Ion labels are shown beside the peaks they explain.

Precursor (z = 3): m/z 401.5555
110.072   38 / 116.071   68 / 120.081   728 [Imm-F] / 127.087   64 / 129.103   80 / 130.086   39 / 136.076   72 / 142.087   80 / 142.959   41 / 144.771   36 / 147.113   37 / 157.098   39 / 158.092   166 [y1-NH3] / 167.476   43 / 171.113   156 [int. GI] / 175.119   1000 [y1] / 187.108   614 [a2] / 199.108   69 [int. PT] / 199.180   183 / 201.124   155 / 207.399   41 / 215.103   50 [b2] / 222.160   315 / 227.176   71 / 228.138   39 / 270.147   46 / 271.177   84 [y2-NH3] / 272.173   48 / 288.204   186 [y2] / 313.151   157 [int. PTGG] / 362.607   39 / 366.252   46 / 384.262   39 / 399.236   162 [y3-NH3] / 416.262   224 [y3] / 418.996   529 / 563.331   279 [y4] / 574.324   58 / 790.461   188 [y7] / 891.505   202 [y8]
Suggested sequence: DVPTGGIFQLR (high, 99%)
Mods: none
Molecular formula: C54H87N15O16
Calculated monoisotopic mass: 1201.6455 Da
Source protein: Kinesin-like protein KIF13B (KIF13B, Q9NQT8)
Residues: 1014-1024
Protein's organism: Homo sapiens

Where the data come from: The analysed material came from Homo sapiens. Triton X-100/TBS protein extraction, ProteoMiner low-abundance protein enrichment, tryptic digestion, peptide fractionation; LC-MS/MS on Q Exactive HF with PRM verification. Experimental condition: material: kidney tissue; method: LC-MS/MS, Q Exactive HF. Protease: trypsin. Fragmentation was done with HCD.